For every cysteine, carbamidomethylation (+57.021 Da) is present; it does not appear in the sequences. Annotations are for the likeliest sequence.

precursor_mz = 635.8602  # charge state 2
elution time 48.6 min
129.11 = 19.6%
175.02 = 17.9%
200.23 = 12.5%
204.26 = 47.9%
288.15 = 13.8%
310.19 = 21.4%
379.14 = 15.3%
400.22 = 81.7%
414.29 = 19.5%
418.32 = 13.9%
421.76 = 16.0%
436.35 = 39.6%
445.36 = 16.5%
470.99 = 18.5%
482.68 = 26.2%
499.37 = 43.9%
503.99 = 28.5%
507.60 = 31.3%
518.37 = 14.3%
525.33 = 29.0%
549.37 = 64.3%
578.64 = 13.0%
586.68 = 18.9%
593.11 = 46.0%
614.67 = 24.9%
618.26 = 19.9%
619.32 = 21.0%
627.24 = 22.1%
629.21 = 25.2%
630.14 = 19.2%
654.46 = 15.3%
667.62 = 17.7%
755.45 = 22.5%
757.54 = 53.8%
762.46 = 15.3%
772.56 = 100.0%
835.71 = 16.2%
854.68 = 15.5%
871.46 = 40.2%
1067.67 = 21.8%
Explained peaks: y2 +GK 204.26 | y4 +PV 400.22 | y5 +V 499.37 | y6 +D 614.67 | b1 +[Carbamyl]-R 200.23 | b4 +TGS 445.36 | b7 +IVD 772.56 | b8 +V 871.46 | b8^2 436.35 | b10 +PV 1067.67 | y1-18 129.11 | b7-17 755.45 | precursor-18^2 627.24
Proposed peptide: [Carbamyl]-RTGSIVDVPVGK
Certainty: very low, 30%
Close rivals: something else (medium, 70%)
Measured neutral mass: 1269.706 Da

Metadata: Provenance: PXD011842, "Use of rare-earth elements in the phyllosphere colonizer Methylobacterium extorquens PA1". The sample originates from Methylorubrum extorquens PA1. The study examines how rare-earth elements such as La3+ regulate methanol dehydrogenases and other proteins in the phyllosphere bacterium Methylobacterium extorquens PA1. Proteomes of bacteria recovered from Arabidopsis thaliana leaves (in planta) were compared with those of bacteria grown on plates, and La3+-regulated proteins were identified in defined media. Experimental condition: strain: PA1; material: bacterial cells; setting: in planta (Arabidopsis thaliana phyllosphere). The digest was prepared with trypsin. How were the spectra acquired? On Orbitrap Fusion, using HCD. The fragment scans are low resolution (about ±0.5 m/z).